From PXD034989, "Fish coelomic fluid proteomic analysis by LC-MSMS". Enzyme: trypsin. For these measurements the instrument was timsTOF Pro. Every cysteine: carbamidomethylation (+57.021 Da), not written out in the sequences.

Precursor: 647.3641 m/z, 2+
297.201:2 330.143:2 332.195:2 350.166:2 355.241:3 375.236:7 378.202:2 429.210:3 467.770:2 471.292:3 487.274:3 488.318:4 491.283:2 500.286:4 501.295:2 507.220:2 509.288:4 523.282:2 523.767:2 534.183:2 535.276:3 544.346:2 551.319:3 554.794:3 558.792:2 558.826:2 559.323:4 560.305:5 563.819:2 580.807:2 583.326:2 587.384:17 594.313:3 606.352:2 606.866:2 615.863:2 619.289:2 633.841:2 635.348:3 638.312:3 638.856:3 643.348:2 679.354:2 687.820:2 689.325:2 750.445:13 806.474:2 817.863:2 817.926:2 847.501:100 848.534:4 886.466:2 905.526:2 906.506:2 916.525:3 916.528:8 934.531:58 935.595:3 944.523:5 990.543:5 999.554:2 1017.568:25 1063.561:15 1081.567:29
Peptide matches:
  IVM(ox)SPYVLSIR: 0.99
Modified residues: oxidation on M3 | Bonds covered: 7 of 10 | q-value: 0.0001 | Order taken from the database: I1-V2, S9-R11
Peak annotations:
332.195	a3
375.236	y3
429.210	b4-H2O
467.770	y8²⁺
471.292	y4-NH3
488.318	y4
560.305	PYVLS internal
587.384	y5
638.856	precursor-NH3²⁺
689.325	b6-H2O
750.445	y6
847.501	y7
916.525	y8-H2O
934.531	y8
1017.568	y9-CH4SO
1063.561	y9-H2O
1081.567	y9